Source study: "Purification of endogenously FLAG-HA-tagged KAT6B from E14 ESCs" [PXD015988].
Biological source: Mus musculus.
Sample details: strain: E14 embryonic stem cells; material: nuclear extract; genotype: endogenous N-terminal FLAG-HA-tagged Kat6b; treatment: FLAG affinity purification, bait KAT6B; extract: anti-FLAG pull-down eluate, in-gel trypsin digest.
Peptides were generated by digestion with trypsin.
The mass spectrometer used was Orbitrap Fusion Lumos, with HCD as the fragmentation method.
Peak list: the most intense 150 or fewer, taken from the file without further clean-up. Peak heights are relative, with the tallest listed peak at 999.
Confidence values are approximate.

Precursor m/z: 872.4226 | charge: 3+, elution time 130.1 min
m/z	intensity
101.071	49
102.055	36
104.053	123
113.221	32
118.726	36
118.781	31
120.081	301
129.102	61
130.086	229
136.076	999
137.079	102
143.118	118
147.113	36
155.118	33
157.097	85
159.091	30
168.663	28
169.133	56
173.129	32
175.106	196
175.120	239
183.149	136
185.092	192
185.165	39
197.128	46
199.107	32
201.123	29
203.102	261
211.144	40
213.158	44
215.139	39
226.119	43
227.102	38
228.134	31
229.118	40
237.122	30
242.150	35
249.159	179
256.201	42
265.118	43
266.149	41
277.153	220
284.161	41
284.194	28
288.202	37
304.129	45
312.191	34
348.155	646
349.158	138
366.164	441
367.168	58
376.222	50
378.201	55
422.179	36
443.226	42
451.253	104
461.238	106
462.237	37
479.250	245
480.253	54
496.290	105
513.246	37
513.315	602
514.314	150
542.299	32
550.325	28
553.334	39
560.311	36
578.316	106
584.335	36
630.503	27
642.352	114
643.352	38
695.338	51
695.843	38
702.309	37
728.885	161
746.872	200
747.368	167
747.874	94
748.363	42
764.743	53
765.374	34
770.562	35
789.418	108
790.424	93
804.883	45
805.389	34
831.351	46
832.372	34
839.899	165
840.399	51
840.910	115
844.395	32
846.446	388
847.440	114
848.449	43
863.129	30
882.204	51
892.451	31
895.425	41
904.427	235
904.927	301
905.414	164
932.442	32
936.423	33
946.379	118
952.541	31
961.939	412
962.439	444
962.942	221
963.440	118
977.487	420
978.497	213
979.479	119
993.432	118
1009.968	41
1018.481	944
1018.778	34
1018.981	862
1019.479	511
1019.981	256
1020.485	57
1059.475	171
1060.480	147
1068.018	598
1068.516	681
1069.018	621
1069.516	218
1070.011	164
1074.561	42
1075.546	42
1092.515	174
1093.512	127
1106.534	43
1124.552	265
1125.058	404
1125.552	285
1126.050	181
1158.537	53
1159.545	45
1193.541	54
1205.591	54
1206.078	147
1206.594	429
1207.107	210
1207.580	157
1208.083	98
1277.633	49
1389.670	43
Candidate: TTYLVLDEGDRM[+15.9949]LDMGFEPQIR (0.99)
Chemical formula: C113H179N29O38S2
Theoretical neutral mass: 2614.2407 Da
Matched intensity: 39%
Cleavages seen: 14 of 21
Source protein: RNA helicase (Ddx5, Q3UXW3)
Protein positions: 242-263
Protein's organism: Mus musculus
Residues the ladder does not order: L6-D7, E8-M12, P19-Q20
Assigned peaks: immonium Y 136.076, b3-18 348.155, y4 513.315, b3 366.164, y8 977.487, y7 846.446, immonium F 120.081, b16-18(2+) 904.927, b2 203.102, b4 479.250, y1 175.120, internal-YL 277.153, y8 M+1 978.497, a2 175.106, b2-18 185.092, internal-YL-28 249.159, y9 1092.515, y15(2+) 905.414, y4 M+1 514.314, b3-18 M+1 349.158, y9 M+1 1093.512, immonium M 104.053, y5 642.352, y6 789.418, b5 578.316, b4-18 461.238, y4-17 496.290, a4 451.253, immonium Y M+1 137.079, y6 M+1 790.424, b3 M+1 367.168, internal-TYL 378.201, b4 M+1 480.253, y10 1205.591, internal-YLV 376.222, immonium Q 101.071, internal-LV 213.158, internal-PQ 226.119, internal-TY 265.118, internal-LD 229.118, internal-LV-28 185.165, y5 M+1 643.352, internal-EP 227.102, y2 288.202, b4-18 M+1 462.237, b5-18 560.311, immonium E 102.055, internal-QI 242.150, y14-17(2+) 832.372, internal-EP-28 199.107, internal-TY-28 237.122, internal-LD-28 201.123, a5 550.325